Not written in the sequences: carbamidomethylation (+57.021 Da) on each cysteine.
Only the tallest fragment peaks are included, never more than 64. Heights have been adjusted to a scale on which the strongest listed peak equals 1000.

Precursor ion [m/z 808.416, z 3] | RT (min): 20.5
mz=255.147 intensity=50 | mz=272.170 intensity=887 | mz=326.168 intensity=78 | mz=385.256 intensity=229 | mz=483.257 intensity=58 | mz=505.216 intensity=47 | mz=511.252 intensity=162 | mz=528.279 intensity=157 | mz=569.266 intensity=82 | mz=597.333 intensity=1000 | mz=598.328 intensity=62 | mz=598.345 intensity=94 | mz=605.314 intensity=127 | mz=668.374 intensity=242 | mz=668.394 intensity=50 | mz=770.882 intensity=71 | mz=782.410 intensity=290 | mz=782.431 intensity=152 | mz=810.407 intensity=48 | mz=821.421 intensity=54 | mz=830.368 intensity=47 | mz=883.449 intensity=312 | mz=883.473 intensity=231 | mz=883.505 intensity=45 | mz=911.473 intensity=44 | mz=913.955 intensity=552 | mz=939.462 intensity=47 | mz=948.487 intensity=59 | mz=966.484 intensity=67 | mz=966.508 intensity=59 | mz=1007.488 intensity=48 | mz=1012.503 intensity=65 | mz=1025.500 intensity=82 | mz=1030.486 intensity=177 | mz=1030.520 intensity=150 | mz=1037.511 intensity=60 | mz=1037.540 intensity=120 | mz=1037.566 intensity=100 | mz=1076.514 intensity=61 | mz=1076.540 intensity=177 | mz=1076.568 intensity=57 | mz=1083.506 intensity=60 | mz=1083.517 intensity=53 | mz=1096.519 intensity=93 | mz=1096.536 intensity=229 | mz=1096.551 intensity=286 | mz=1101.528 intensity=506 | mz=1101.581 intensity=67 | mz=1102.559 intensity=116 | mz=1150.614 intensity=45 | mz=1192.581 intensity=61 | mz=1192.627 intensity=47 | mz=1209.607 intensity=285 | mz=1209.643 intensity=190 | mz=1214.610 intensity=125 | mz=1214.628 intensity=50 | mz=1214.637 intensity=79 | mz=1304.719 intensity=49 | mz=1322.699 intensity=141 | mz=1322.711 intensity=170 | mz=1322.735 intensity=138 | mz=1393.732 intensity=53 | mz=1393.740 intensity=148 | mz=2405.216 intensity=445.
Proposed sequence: VGVTGNPANTNALIAM[Oxidation]TNAPDIPR [confident]
Elemental formula: C102H171N31O35S; Monoisotopic mass: 2422.2275 Da; Share of listed intensity explained: 58%; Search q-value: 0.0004; Precursor neutral mass: 2422.226 Da
Matched peaks: y2-NH3+ = 255.147, y2+ = 272.170, PDI internal = 326.168, y3+ = 385.256, y4-NH3+ = 483.257, b6-NH3+ = 511.252, b6+ = 528.279, PANTNA internal = 569.266, y5+ = 597.333, y6+ = 668.374, y7+ = 782.410, b9+ = 810.407, y8+ = 883.473, b10+ = 911.473, y18-H2O++ = 939.462, y18++ = 948.487, b11-H2O+ = 1007.488, y9-H2O+ = 1012.503, b11+ = 1025.500, y9+ = 1030.486, y10-CH4SO+ = 1037.540, y10-H2O+ = 1083.517, b12+ = 1096.536, y10+ = 1101.528, y11-CH4SO+ = 1150.614, b13-NH3+ = 1192.581, b13+ = 1209.607, y11+ = 1214.628, b14-H2O+ = 1304.719, b14+ = 1322.711, b15+ = 1393.740

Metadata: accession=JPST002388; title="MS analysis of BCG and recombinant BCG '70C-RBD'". Sample conditions: organism: Mycobacterium bovis BCG; medium: Sauton medium; extract: SDS-PAGE gel band, in-gel trypsin digest. Protease used: trypsin. Acquired on TripleTOF 5600.